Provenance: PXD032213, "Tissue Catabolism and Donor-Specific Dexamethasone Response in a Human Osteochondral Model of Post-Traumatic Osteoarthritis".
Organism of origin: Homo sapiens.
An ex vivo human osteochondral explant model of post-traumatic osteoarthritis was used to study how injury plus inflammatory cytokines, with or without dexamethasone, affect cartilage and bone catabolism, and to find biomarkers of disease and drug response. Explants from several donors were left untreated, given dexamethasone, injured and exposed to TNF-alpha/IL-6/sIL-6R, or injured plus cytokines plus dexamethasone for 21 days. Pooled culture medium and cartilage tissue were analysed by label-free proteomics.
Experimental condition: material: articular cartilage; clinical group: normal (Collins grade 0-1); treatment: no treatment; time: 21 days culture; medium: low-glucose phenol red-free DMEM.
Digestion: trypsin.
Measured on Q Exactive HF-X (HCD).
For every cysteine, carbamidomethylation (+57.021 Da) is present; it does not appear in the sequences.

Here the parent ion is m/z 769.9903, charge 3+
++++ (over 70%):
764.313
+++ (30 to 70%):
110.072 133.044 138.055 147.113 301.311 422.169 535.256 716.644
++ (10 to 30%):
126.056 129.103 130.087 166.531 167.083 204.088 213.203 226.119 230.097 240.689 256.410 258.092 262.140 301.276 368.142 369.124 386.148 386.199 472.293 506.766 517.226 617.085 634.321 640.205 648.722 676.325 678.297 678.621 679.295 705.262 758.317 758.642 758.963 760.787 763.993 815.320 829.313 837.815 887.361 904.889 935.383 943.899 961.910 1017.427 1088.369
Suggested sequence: CPQNCHCHSDLQHVICDK
Assignment confidence: near certain, 99%
Modified residues: only the fixed ones | Formula: C91H142N32O31S4 | Theoretical neutral mass: 2306.9402 Da | Precursor mass error: +3.9 ppm | Explained intensity: 69% | Backbone bonds with an ion: 13 of 17 | Measured neutral mass: 2306.949 Da | Termini: one end was not made by the enzyme | Order taken from the database: C5-C7, H8-D10
Annotated peaks: immonium H (110.072) | y1-H2O (129.103) | y1-NH3 (130.087) | a1 (133.044) | y1 (147.113) | internal PQ (226.119) | a2 (230.097) | b2 (258.092) | y2 (262.140) | b3-H2O (368.142) | b3-NH3 (369.124) | b3 (386.148) | y6++ (386.199) | y3 (422.169) | y8++ (506.766) | y4 (535.256) | y5 (634.321) | b10-NH3++ (640.205) | b10++ (648.722) | y11++ (676.325) | b11++ (705.262) | y17+++ (716.644) | b12-NH3++ (760.787) | prec-H2O+++ (763.993) | prec-NH3+++ (764.313) | b13-NH3++ (829.313) | b13++ (837.815) | b14++ (887.361) | y14++ (904.889) | b15-NH3++ (935.383) | b15++ (943.899) | y15++ (961.910) | y16-NH3++ (1017.427)